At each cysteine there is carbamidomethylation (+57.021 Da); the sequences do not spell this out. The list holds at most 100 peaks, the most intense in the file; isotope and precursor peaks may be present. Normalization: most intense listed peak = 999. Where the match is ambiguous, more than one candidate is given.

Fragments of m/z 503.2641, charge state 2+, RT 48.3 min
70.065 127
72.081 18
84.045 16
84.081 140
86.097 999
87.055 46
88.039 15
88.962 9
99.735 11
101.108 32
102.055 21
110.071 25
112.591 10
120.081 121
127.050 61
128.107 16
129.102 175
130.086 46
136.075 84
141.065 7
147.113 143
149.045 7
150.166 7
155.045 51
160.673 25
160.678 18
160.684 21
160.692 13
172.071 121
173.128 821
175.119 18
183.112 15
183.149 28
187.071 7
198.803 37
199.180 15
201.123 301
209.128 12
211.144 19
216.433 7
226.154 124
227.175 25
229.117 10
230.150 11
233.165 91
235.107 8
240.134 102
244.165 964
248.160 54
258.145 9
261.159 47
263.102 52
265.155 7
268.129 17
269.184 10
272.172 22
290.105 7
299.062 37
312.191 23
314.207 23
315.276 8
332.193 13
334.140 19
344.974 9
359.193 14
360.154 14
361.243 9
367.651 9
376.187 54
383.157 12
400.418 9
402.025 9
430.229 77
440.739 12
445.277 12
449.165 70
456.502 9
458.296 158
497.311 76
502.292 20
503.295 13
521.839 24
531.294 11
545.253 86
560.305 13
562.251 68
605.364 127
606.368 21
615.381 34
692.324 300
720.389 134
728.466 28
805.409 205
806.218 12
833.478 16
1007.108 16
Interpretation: SLIFDADPK
P(correct): 99%
Could also be: none in contention
Modified residues: none
Formula: C46H72N10O15
Precursor mass error: -4.2 ppm
Intensity explained: 73%
Cleavages seen: 7 of 8
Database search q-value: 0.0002
Protein's organism: Schistosoma mansoni
Precursor neutral mass: 1004.514 Da
Annotation: 147.113 y1, 244.165 y2, 359.193 y3, 430.229 y4, 545.253 y5, 692.324 y6, 805.409 y7, 201.123 b2, 314.207 b3, 129.102 y1-H2O, 130.086 y1-NH3, 226.154 y2-H2O, 183.112 b2-H2O, 173.128 a2, 187.071 internal DA, 199.180 internal LI-CO, 227.175 internal LI, 233.165 internal IF-CO, 235.107 internal FD-CO, 261.159 internal IF, 263.102 internal FD, 334.140 internal FDA, 376.187 internal IFD, 449.165 internal FDAD, 70.065 imm. P, 84.081 imm. K-NH3, 86.097 imm. L/I, 88.039 imm. D, 101.108 imm. K, 120.081 imm. F

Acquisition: Taxonomy: Schistosoma mansoni. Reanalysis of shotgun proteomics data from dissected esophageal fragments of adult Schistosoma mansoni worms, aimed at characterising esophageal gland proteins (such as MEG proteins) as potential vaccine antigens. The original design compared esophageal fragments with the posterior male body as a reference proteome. Sample details: material: esophageal fragment of adult worm; time: adult, 45 days after mouse infection. Protein digestion was performed with trypsin. Run on Q Exactive HF.